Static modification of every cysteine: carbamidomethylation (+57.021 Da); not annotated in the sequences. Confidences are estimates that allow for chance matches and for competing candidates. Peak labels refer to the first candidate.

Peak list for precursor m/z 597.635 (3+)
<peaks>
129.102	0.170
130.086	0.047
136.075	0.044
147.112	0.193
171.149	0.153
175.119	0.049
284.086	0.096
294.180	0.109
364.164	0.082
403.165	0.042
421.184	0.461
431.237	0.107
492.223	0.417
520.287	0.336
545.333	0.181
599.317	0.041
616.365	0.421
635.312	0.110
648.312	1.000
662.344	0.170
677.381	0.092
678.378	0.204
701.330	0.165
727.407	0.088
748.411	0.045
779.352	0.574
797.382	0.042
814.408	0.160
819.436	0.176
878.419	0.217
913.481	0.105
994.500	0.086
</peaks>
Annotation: 129.102 y(1)-H2O, 130.086 y(1)-NH3, 147.112 y(1), 364.164 y(3), 421.184 y(4), 492.223 y(5), 648.312 y(7), 701.330 b(7), 779.352 y(8), 797.382 b(8)-NH3, 814.408 b(8), 878.419 y(9), 913.481 b(9)
Call: MNSPLSAIVVMGVAGCGK
Certainty: fairly confident
Alternative assignments: n/a
PTMs: only the fixed ones | Explained intensity: 59% | Backbone bonds with an ion: 9 of 17 | Protein match: Gluconokinase (gnuK, Q88HE4) | Location: 1-18 | Neutral mass: 1789.883 Da | Order not shown by the fragments: M1-A7, G12-V13, C16-G17

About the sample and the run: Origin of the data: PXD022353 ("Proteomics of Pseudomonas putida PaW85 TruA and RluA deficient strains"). The biological source of the sample is Pseudomonas putida KT2440. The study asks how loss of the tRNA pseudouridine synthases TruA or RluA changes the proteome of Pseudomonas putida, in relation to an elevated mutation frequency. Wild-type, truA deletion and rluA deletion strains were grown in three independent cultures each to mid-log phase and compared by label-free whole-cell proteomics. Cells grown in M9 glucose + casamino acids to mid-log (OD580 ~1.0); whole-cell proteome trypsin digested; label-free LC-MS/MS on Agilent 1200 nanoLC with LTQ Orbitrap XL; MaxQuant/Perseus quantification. Experimental condition: strain: PaW85 (KT2440 isogenic); material: whole cells; genotype: wild type; medium: M9 glucose + casamino acids; time: mid-log phase. The peptides come from proteins digested with trypsin. The experiment used LTQ Orbitrap XL as its mass spectrometer.